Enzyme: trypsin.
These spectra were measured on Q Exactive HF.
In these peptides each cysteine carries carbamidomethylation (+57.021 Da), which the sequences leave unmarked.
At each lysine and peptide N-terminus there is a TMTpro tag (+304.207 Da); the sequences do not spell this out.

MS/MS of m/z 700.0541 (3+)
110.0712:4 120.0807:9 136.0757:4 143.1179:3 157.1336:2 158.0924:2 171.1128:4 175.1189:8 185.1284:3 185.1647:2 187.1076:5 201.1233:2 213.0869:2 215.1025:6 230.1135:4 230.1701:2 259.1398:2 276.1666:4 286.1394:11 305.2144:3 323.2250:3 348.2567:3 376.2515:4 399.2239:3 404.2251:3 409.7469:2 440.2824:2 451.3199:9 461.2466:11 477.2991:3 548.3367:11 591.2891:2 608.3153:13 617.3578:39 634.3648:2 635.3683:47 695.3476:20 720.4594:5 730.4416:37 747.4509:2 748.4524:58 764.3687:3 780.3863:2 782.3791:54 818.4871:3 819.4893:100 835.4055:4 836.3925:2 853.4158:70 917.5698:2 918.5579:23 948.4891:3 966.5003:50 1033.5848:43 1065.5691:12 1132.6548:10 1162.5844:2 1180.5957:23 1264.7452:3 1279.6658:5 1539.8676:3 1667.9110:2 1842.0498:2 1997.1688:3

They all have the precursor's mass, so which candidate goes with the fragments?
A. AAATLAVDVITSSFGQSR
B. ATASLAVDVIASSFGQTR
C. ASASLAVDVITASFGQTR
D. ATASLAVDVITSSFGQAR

B

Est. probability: 0.99
Fragment ions: y1 = 175.1189; y2 = 276.1666; y3 = 404.2251; y4 = 461.2466; y5 = 608.3153; y6 = 695.3476; y7 = 782.3791; y8 = 853.4158; y9 = 966.5003; y10 = 1065.5691; y11 = 1180.5957; y12 = 1279.6658; b1 = 376.2515; b2 = 477.2991; b3 = 548.3367; b4 = 635.3683; b5 = 748.4524; b6 = 819.4893; b7 = 918.5579; b8 = 1033.5848; b9 = 1132.6548; y1-NH3 = 158.0924; y2-NH3 = 259.1398; y5-NH3 = 591.2891; y7-H2O = 764.3687; y8-H2O = 835.4055; y8-NH3 = 836.3925; y9-H2O = 948.4891; y11-H2O = 1162.5844; b4-H2O = 617.3578; b5-H2O = 730.4416; a1 = 348.2567; a5 = 720.4594; AV-CO internal = 143.1179; LA-CO internal = 157.1336; AV internal = 171.1128; LA internal = 185.1284; VD-CO internal = 187.1076; SL internal = 201.1233; VD internal = 215.1025; QT internal = 230.1135; AVD internal = 286.1394; LAVD internal = 399.2239; immonium F = 120.0807; tag ion = 305.2144